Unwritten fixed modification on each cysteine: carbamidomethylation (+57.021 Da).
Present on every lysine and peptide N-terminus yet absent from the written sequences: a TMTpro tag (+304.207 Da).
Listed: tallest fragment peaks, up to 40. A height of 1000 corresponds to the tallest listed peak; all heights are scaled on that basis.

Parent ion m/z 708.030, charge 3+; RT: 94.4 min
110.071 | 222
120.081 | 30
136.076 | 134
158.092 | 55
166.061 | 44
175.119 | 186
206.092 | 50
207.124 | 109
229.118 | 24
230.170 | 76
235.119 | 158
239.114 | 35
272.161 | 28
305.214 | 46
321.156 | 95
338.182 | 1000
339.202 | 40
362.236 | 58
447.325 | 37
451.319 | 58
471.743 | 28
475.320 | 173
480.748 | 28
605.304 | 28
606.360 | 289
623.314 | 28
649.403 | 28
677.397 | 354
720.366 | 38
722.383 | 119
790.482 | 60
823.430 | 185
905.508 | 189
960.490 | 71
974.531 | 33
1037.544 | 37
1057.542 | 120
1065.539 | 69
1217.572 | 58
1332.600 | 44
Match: GLMAIDCPHTGIVDYR (prob. 0.99)
Modified residues: only the fixed ones
Calculated monoisotopic mass: 2121.0672 Da
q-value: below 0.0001
From protein: L-2-hydroxyglutarate dehydrogenase, mitochondrial (L2HGDH, Q9H9P8)
Residues: 181-196
Protein's organism: Homo sapiens
Observed mass: 2121.068 Da
Order not fixed by the main ion series: G11-D14
Fragment matches:
ion	m/z
y1	175.119
y2	338.182
y6	722.383
y7	823.430
y8	960.490
y8^2	480.748
y9	1057.542
y10	1217.572
y11	1332.600
b1	362.236
b2	475.320
b3	606.360
b4	677.397
b5	790.482
b6	905.508
b7	1065.539
y1-NH3	158.092
y2-NH3	321.156
y8-H2O^2	471.743
a2	447.325
a4	649.403
a7	1037.544
internal-PH-CO	207.124
internal-ID	229.118
internal-PH	235.119
internal-HT	239.114
internal-TGI	272.161
imm H	110.071
imm Y	136.076
intact tag	305.214

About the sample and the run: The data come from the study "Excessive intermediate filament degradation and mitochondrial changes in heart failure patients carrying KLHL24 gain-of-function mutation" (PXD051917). The sample was taken from Homo sapiens. The protein sample was treated with trypsin for digestion. Data were collected with HCD fragmentation on Orbitrap Exploris 480.